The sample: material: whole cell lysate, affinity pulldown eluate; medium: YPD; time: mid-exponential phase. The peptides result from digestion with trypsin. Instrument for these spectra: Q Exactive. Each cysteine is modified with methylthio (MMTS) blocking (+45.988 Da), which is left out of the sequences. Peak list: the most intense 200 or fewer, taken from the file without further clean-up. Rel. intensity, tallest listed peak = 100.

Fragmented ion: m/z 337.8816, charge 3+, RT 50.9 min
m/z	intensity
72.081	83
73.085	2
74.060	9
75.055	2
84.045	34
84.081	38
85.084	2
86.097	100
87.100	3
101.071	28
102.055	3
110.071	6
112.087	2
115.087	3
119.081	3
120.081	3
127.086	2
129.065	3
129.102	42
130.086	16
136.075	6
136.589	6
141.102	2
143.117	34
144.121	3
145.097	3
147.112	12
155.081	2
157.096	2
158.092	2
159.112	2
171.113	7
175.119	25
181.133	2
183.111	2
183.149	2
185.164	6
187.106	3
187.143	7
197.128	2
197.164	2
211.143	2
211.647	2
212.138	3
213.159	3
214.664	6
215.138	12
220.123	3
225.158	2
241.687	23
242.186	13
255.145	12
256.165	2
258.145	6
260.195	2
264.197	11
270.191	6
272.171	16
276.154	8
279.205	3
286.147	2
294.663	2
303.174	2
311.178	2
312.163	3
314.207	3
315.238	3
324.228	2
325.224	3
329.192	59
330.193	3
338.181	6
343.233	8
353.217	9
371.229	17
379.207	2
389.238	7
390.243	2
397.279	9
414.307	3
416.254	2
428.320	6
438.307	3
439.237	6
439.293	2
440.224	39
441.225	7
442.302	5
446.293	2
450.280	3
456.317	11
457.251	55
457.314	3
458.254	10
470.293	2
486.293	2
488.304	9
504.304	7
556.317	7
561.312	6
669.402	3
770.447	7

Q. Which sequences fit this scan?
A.
1) LKTLVQGPR 98%

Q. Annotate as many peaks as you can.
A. [(175.12, "y1+"), (272.17, "y2+"), (136.59, "y2++"), (329.19, "y3+"), (457.25, "y4+"), (556.32, "y5+"), (669.40, "y6+"), (770.45, "y7+"), (343.23, "b3+"), (456.32, "b4+"), (158.09, "y1-NH3+"), (255.15, "y2-NH3+"), (312.16, "y3-NH3+"), (439.24, "y4-H2O+"), (440.22, "y4-NH3+"), (225.16, "b2-NH3+"), (325.22, "b3-H2O+"), (438.31, "b4-H2O+"), (439.29, "b4-NH3+"), (315.24, "a3+"), (428.32, "a4+"), (127.09, "int GP-CO"), (155.08, "int GP"), (185.16, "int LV-CO"), (187.14, "int TL-CO"), (197.13, "int TL-H2O"), (213.16, "int LV"), (215.14, "int TL"), (314.21, "int TLV"), (442.30, "int KTLV"), (72.08, "immonium V"), (74.06, "immonium T"), (84.05, "immonium Q-NH3"), (84.08, "immonium K-NH3"), (86.10, "immonium L/I"), (101.07, "immonium Q"), (112.09, "immonium R-NH3"), (73.09, "immonium V isotope"), (85.08, "immonium K-NH3 isotope"), (87.10, "immonium L/I isotope"), (330.19, "y3+ isotope"), (441.23, "y4-NH3+ isotope"), (458.25, "y4+ isotope")]